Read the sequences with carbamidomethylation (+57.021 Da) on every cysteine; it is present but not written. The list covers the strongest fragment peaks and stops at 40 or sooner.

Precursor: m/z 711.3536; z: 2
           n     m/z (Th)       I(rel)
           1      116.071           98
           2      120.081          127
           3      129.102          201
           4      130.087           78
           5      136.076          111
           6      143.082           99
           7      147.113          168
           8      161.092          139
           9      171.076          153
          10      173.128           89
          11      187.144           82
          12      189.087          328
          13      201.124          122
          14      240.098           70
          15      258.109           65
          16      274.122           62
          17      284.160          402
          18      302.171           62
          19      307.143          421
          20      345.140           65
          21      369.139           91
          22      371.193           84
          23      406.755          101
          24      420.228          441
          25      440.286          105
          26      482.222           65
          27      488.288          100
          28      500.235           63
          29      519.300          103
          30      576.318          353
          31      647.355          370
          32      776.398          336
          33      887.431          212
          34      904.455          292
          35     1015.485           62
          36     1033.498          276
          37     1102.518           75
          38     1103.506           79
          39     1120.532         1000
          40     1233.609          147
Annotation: 147.11 = y1 +K, 307.14 = y2 +C, 420.23 = y3 +L, 519.30 = y4 +V, 576.32 = y5 +G, 647.36 = y6 +A, 776.40 = y7 +E, 904.46 = y8 +Q, 1033.50 = y9 +E, 1120.53 = y10 +S, 1233.61 = y11 +I, 189.09 = b2 +ST, 302.17 = b3 +I, 129.10 = y1-H2O, 130.09 = y1-NH3, 887.43 = y8-NH3, 1015.49 = y9-H2O, 1102.52 = y10-H2O, 1103.51 = y10-NH3, 171.08 = b2-H2O, 284.16 = b3-H2O, 371.19 = b4-H2O, 500.24 = b5-H2O, 161.09 = a2, 173.13 = int(IS-CO), 201.12 = int(IS), 240.10 = int(EQ-H2O), 258.11 = int(EQ), 274.12 = int(LC), 345.14 = int(SEQ)
Shortlist:
1. STISEQEAGVLCK 99%
PTMs: only the fixed ones
Precursor error: +4.1 ppm
Source protein: B-cell linker protein (BLNK, Q8WV28)
Stretches of unproven order: S1-T2

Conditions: Sample species: Homo sapiens. Recorded for this sample: strain: SUP-B15; material: cells; extract: HLA class I bound peptides (immunoprecipitation); method: Q Exactive. For these spectra the fragmentation method was HCD.